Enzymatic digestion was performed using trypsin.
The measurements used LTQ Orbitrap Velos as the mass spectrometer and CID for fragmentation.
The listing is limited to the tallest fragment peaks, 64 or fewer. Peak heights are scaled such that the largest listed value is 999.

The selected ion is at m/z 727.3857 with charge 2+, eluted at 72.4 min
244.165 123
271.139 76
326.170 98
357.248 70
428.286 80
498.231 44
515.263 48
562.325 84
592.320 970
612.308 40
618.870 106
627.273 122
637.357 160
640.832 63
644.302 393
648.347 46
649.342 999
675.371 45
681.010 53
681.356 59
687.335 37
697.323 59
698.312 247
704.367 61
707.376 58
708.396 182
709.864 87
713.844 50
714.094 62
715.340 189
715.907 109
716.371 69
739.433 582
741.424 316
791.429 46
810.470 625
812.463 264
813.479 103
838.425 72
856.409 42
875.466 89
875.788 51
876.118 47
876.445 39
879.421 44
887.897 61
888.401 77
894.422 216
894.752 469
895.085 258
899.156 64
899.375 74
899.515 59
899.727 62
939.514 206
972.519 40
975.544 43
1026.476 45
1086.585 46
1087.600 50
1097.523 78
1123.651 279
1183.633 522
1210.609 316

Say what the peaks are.
244.17 = y(2); 271.14 = b(3); 357.25 = y(3); 428.29 = y(4); 498.23 = b(5)-NH3; 515.26 = b(5); 592.32 = y(11)++; 627.27 = b(6)-NH3; 640.83 = y(12)-NH3++; 644.30 = b(6); 649.34 = y(12)++; 697.32 = b(7)-H2O; 698.31 = b(7)-NH3; 715.34 = b(7); 739.43 = y(7); 810.47 = y(8); 939.51 = y(9); 1086.59 = y(10); 1097.52 = b(11); 1183.63 = y(11); 1210.61 = b(12)

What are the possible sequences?
GVNPFEAPDVALPK
Estimated probability: 99%

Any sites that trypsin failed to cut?
None were missed.

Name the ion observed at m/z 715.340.
The m/z 715.340 peak is b(7), meaning the first 7 residues (GVNPFEA), charge 1+.

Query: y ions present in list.
y2, y3, y4, y7, y8, y9, y10, y11 and y12.